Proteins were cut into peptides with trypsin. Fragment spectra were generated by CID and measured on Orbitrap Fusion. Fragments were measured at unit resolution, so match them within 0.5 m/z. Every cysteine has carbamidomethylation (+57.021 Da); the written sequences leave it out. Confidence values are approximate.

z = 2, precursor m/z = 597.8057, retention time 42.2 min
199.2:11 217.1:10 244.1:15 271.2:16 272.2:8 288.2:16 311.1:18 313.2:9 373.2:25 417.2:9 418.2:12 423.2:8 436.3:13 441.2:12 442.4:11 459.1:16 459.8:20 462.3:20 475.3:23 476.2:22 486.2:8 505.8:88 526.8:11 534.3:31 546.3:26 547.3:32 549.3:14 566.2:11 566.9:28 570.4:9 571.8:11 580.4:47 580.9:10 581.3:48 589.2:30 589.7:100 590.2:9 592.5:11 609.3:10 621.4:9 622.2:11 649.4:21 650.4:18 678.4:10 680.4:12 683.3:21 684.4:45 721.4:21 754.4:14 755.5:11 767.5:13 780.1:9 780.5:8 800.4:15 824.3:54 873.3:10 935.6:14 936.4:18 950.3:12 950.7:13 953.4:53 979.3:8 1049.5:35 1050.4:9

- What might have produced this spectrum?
  (pyro)-QISEAHAGSAIK (confidence 99%)

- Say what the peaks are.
  y4: 418.2
y5: 475.3
y6: 546.3
y7: 683.3
y8: 754.4
b4: 441.2
b6: 649.4
b10: 935.6
y3-18: 313.2
b4-18: 423.2
parent-18^2: 589.2
parent-17^2: 589.7

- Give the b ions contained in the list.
  b4, b6 and b10.

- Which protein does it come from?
  Uncharacterized protein (AB1Y20_016997, A0AB34I833), residues 161 to 172.

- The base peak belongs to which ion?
  Ion: parent-17^2. m/z: 589.7. Corresponds to the whole peptide after loss of ammonia.